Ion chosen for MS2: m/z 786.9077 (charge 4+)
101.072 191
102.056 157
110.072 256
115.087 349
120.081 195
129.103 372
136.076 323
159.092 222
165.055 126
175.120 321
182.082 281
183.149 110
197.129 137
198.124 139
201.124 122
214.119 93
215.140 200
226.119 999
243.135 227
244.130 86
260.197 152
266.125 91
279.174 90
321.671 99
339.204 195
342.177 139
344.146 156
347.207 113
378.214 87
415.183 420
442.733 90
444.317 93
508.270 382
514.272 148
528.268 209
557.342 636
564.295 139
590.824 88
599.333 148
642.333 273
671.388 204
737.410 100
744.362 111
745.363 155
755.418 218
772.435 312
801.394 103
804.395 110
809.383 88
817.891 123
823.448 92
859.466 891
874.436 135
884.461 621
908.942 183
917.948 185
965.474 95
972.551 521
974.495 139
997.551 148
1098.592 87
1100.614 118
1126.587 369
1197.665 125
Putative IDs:
1) LDKDNSGTIEREEFLSLPQISTNPLATR	90%
Theoretical neutral mass: 3143.6099 Da
Precursor error: -2.6 ppm
Cleavages seen: 13 of 27
Protein match: Calcineurin subunit B (cnb-1, P87072)
Protein positions: 33-60
Measured neutral mass: 3143.602 Da
Order not fixed by the main ion series: L1-E13, P24-L25, A26-T27
Peak annotations:
101.072 191 immonium Q
102.056 157 immonium E
110.072 256 ?
115.087 349 ?
120.081 195 immonium F
129.103 372 ?
136.076 323 ?
159.092 222 ?
165.055 126 ?
175.120 321 y1
182.082 281 ?
183.149 110 ?
197.129 137 ?
198.124 139 ?
201.124 122 a2
214.119 93 ?
215.140 200 ?
226.119 999 ?
243.135 227 ?
244.130 86 ?
260.197 152 ?
266.125 91 ?
279.174 90 y5++
321.671 99 ?
339.204 195 b3-H2O
342.177 139 ?
344.146 156 ?
347.207 113 y3
378.214 87 y7-NH3++
415.183 420 ?
442.733 90 ?
444.317 93 ?
508.270 382 ?
514.272 148 ?
528.268 209 ?
557.342 636 y5
564.295 139 ?
590.824 88 y11-NH3++
599.333 148 y11++
642.333 273 ?
671.388 204 y6
737.410 100 ?
744.362 111 b13++
745.363 155 ?
755.418 218 y7-NH3
772.435 312 y7
801.394 103 ?
804.395 110 ?
809.383 88 b14-NH3++
817.891 123 b14++
823.448 92 ?
859.466 891 y8
874.436 135 b15++
884.461 621 ?
908.942 183 b16-H2O++
917.948 185 b16++
965.474 95 b17-H2O++
972.551 521 y9
974.495 139 b17++
997.551 148 ?
1098.592 87 ?
1100.614 118 y10
1126.587 369 ?
1197.665 125 y11

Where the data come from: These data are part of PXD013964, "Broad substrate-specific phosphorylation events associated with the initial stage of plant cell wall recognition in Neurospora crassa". Sample species: Neurospora crassa. Conditions of this sample: strain: FGSC 2489; genotype: wild type; medium: Vogel's salts, pre-grown on 2% sucrose; treatment: cellobiose; dose: 0.5%; time: 2 minute. Proteins were cut into peptides with trypsin. The instrument was Q Exactive.